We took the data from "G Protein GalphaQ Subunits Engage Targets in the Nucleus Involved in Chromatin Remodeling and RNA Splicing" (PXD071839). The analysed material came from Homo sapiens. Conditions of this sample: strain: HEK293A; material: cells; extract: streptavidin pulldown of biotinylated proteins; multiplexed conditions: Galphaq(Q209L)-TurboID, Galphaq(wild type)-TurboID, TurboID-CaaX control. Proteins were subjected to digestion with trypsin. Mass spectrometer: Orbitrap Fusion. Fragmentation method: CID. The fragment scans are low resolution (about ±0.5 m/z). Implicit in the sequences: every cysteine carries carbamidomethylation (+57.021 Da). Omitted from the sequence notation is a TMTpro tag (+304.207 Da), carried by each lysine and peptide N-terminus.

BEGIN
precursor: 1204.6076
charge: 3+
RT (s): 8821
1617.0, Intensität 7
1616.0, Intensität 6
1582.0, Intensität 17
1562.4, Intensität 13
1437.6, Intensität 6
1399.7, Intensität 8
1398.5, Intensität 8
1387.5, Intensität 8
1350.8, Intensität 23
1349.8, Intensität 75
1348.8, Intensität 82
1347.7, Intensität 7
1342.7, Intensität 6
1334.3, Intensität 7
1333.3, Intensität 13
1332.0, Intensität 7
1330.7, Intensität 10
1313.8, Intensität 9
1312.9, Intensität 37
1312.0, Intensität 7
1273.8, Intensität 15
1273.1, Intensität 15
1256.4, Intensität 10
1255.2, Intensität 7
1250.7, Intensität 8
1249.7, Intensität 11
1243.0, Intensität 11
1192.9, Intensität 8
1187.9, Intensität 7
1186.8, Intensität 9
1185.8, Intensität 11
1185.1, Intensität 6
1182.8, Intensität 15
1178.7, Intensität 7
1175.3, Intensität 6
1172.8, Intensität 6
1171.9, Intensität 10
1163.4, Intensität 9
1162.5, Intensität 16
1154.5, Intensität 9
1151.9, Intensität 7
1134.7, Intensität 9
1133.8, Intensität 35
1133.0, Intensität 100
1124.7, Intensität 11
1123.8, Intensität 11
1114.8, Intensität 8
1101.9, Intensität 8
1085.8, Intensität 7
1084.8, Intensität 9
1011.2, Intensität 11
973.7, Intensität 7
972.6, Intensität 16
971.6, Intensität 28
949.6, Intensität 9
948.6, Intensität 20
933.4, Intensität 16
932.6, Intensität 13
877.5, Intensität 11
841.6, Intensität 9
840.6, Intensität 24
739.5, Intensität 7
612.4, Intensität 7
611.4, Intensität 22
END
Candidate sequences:
- MNTLLAN[Deamidated]GEVPGLFEGDEYATLMTQCK, probability 70%
- something else, probability 30%
Peak labels:
- y2, 611.4
- y2 iso1, 612.4
- y3, 739.5
- y4, 840.6
- y4 iso1, 841.6
- b5, 877.5
- b6, 948.6
- b6 iso1, 949.6
- y5, 971.6
- y5 iso1, 972.6
- y17²⁺, 1133.0
- b19²⁺, 1178.7
- y7, 1185.8
- y7 iso1, 1186.8
- b9, 1249.7
- b9 iso1, 1250.7
- b10-H2O, 1330.7
- b10, 1348.8
- b10 iso1, 1349.8
- b13, 1616.0
- b13 iso1, 1617.0